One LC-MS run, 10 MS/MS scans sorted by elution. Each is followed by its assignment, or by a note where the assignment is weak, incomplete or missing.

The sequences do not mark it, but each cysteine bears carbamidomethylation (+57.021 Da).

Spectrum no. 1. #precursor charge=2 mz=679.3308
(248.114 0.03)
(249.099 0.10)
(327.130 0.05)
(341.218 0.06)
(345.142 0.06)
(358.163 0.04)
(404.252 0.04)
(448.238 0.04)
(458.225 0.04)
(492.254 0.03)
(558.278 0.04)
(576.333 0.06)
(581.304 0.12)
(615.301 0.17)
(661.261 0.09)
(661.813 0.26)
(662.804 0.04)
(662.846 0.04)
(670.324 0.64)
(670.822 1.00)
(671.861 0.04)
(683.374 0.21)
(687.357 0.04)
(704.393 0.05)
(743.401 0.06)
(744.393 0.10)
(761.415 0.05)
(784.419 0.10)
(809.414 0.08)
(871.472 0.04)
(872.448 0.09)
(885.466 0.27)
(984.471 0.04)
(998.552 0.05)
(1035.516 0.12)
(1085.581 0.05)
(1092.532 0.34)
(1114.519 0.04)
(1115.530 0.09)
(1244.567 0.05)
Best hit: LEDE[-18.0106]QGQATSLGK, leaning, 80% or LED[-18.0106]EQGQATSLGK, doubtful, 10%
The peaks do not settle the modification site.
Peak identities (best match): 404.252 (y4); 576.333 (y6); 704.393 (y7); 761.415 (y8); 1115.530 (y11); 558.278 (y11++); 1244.567 (y12); 358.163 (b3); 687.357 (y7-NH3); 743.401 (y8-H2O); 744.393 (y8-NH3); 871.472 (y9-H2O); 872.448 (y9-NH3); 670.324 (precursor-H2O++); 670.822 (precursor-NH3++)

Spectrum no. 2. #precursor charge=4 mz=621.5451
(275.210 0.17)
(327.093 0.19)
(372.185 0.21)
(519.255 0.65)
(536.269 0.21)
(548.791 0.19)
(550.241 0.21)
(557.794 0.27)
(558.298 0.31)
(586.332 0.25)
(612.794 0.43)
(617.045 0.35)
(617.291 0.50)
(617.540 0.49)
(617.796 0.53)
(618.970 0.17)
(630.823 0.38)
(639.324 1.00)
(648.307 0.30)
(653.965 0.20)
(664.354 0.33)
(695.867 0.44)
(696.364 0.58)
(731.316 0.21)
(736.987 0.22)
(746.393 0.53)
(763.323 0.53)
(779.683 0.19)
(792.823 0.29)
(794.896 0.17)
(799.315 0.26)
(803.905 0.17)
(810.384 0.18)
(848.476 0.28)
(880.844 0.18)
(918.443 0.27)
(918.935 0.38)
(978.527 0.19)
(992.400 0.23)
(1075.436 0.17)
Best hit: VPGDFEDNDTIYHELAHHDKK as its M+3 isotope, fairly confident, 85% or VPGDFEDN[+0.9840]DTIYHELAHHDKK as its M+2 isotope, doubtful, 5%
The extra dalton could be deamidation or an isotope peak.
Share of listed intensity explained: 38%
Bond coverage: 9 of 20
Peak identities (best match): 275.210 (y2); 664.354 (y5); 848.476 (y7); 557.794 (y9++); 639.324 (y10++); 695.867 (y11++); 746.393 (y12++); 803.905 (y13++); 536.269 (y13+++); 918.443 (y15++); 548.791 (y9-H2O++); 794.896 (y13-H2O++); 558.298 (y9++ isotope); 696.364 (y11++ isotope)

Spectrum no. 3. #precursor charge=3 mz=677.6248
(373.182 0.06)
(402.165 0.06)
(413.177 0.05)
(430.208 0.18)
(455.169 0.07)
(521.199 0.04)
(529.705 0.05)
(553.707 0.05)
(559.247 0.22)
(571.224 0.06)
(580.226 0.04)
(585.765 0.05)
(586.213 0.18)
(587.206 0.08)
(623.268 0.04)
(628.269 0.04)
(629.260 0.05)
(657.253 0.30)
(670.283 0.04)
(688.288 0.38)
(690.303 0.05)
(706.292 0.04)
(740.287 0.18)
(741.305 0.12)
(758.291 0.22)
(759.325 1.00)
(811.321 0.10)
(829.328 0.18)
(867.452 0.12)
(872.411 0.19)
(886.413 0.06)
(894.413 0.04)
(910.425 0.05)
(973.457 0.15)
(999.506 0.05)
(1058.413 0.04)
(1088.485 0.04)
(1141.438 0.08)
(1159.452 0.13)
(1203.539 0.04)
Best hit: HAMDMATANDTIAEEGES[-18.0106]R, tentative, 55% or HAMDMATANDTIAEEGE[-18.0106]SR, doubtful, 35%
The peaks do not settle the modification site.
Peak identities (best match): 373.182 (y3); 430.208 (y4); 559.247 (y5); 688.288 (y6); 759.325 (y7); 872.411 (y8); 973.457 (y9); 1088.485 (y10); 455.169 (b4); 586.213 (b5); 657.253 (b6); 758.291 (b7); 829.328 (b8); 1058.413 (b10); 529.705 (b10++); 1159.452 (b11); 580.226 (b11++); 413.177 (y4-NH3); 670.283 (y6-H2O); 741.305 (y7-H2O); 740.287 (b7-H2O); 811.321 (b8-H2O); 521.199 (b10-NH3++); 1141.438 (b11-H2O); 571.224 (b11-H2O++); 402.165 (int. TAND)

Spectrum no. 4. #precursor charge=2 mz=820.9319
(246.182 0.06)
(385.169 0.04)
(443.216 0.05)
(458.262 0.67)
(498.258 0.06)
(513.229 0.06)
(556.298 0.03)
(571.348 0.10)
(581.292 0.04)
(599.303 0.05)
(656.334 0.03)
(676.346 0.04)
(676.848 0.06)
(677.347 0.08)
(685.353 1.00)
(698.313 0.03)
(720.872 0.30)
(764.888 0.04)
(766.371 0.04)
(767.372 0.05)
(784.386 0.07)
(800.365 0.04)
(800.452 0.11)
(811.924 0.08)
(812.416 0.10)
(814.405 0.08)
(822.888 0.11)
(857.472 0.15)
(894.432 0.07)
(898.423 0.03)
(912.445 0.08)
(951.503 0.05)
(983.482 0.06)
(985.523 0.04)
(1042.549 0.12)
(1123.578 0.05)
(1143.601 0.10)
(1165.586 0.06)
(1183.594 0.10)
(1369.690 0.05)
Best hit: unknown

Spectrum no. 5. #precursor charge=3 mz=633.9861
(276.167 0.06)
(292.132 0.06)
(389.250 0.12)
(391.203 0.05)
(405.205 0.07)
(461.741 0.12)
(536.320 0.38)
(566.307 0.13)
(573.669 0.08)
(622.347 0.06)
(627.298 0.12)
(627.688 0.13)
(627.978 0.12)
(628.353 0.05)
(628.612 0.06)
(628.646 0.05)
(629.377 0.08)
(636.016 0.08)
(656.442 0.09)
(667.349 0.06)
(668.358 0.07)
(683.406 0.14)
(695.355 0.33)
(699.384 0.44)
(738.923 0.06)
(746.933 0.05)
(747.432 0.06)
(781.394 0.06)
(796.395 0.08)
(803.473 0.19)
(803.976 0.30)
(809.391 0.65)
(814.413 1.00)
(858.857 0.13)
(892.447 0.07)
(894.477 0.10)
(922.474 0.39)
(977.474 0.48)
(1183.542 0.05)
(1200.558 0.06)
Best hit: RPPTNENLYDYFLTR as its M+1 isotope, confident, 99%
Share of listed intensity explained: 70%
Bond coverage: 9 of 14
Peak identities: 276.167 (y2); 389.250 (y3); 536.320 (y4); 699.384 (y5); 814.413 (y6); 977.474 (y7); 566.307 (b5); 695.355 (b6); 809.391 (b7); 922.474 (b8); 461.741 (b8++); 1200.558 (b10); 796.395 (y6-H2O); 1183.542 (b10-NH3); 667.349 (a6); 781.394 (a7); 894.477 (a8); 627.978 (precursor-NH3+++); 668.358 (a6 isotope)

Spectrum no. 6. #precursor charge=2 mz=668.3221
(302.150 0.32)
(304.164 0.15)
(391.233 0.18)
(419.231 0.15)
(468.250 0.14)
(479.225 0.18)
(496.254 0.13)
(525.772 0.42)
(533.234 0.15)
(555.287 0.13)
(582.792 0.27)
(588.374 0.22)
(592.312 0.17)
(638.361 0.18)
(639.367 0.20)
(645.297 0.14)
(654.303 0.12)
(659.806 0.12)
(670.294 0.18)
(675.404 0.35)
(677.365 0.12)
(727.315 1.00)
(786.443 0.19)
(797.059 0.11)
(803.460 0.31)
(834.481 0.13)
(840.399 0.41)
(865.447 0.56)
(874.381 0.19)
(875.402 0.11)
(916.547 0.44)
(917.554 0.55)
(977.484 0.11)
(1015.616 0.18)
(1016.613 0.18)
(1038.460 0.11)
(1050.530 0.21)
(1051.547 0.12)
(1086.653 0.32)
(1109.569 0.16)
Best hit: GNNPLIGHNDER, confident, 99%
Error: -2.3 ppm
Share of listed intensity explained: 35%
Bond coverage: 7 of 11
Peak identities: 304.164 (y2); 533.234 (y4); 670.294 (y5); 727.315 (y6); 840.399 (y7); 1050.530 (y9); 525.772 (y9++); 582.792 (y10++); 496.254 (b5); 479.225 (b5-NH3); 592.312 (b6-NH3)

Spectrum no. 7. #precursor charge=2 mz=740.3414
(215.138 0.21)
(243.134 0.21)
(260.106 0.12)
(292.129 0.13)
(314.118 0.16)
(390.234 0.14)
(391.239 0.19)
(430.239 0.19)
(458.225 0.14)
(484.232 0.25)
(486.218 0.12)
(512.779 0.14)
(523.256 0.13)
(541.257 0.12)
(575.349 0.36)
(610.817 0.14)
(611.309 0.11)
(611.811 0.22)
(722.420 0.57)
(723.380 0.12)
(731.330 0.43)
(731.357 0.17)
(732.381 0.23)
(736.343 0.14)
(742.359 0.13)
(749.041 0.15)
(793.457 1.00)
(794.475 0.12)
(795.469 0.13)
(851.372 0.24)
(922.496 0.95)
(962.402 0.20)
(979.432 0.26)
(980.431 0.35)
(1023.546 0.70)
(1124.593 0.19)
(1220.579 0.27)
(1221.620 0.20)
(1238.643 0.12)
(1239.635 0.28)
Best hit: QMAGIQDCWTAAK, fairly confident, 90%
Error: +2.4 ppm
Share of listed intensity explained: 19%
Bond coverage: 5 of 12
Peak identities: 390.234 (y4); 736.343 (y6); 851.372 (y7); 979.432 (y8); 1220.579 (y11); 260.106 (b2); 962.402 (y8-NH3); 314.118 (b3-NH3); 731.330 (precursor-H2O++)

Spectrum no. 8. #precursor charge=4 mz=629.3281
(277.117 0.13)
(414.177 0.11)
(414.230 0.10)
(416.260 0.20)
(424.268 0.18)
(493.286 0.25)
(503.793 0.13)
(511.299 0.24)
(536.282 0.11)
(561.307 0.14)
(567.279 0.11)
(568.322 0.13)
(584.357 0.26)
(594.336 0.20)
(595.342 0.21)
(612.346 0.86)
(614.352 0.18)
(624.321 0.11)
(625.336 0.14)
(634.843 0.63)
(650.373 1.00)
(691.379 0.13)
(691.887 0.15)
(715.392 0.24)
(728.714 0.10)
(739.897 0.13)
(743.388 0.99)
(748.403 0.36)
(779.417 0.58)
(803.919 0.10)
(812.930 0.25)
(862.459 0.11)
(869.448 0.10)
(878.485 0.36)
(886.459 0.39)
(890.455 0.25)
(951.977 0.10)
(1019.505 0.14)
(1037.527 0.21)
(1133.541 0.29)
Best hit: RAPVSTMFENIFDKVEPHLQR, leaning, 75%
Peak identities: 416.260 (y3); 650.373 (y5); 779.417 (y6); 878.485 (y7); 503.793 (y8++); 561.307 (y9++); 634.843 (y10++); 691.379 (y11++); 748.403 (y12++); 812.930 (y13++); 886.459 (y14++); 951.977 (y15++); 424.268 (b4); 511.299 (b5); 612.346 (b6); 743.388 (b7); 890.455 (b8); 1019.505 (b9); 1133.541 (b10); 567.279 (b10++); 739.897 (y12-NH3++); 803.919 (y13-H2O++); 493.286 (b5-H2O); 594.336 (b6-H2O); 715.392 (a7); 862.459 (a8); 277.117 (int. FE); 691.887 (y11++ isotope)

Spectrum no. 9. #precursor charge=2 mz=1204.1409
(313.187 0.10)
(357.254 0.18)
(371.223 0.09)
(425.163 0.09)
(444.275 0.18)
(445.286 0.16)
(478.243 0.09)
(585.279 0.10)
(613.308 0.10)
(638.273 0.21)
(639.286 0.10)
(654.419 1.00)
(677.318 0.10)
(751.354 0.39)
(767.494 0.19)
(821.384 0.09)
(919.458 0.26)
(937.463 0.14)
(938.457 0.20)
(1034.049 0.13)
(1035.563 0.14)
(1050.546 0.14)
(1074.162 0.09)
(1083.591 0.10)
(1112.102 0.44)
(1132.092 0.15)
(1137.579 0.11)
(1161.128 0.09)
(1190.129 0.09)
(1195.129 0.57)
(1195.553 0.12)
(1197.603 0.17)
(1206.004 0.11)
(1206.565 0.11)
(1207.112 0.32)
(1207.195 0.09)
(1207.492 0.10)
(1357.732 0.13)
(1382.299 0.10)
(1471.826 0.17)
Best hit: SPGVHCISVLFGE[+14.0157]NEIPISPLK, tentative, 45% or SPGVHCISVLFGENE[+14.0157]IPISPLK, tentative, 45%
The peaks do not settle the modification site.
Peak identities (best match): 357.254 (y3); 444.275 (y4); 654.419 (y6); 767.494 (y7); 1357.732 (y12); 1034.049 (y18++); 1083.591 (y19++); 1112.102 (y20++); 478.243 (b5); 638.273 (b6); 751.354 (b7); 937.463 (b9); 1050.546 (b10); 1197.603 (b11); 919.458 (b9-H2O); 1195.129 (precursor-H2O++)

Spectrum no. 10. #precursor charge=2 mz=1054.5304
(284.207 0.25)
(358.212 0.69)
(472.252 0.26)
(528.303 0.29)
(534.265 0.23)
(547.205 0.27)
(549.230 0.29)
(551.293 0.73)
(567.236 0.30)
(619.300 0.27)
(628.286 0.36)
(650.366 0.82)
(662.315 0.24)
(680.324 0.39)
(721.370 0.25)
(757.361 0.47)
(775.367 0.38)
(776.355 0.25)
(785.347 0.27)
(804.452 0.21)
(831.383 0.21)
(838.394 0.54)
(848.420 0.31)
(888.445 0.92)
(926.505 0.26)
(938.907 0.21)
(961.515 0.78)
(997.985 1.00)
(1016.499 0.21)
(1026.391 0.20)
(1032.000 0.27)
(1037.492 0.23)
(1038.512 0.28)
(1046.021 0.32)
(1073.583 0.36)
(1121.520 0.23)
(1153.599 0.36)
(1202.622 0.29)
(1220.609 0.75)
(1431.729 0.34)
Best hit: unidentified

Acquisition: Sample from Adineta vaga. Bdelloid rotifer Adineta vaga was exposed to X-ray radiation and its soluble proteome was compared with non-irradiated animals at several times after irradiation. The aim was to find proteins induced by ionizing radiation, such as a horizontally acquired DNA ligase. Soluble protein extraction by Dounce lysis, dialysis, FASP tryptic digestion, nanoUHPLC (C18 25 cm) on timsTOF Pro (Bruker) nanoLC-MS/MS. The proteins had been digested by trypsin. The spectra were recorded on timsTOF Pro.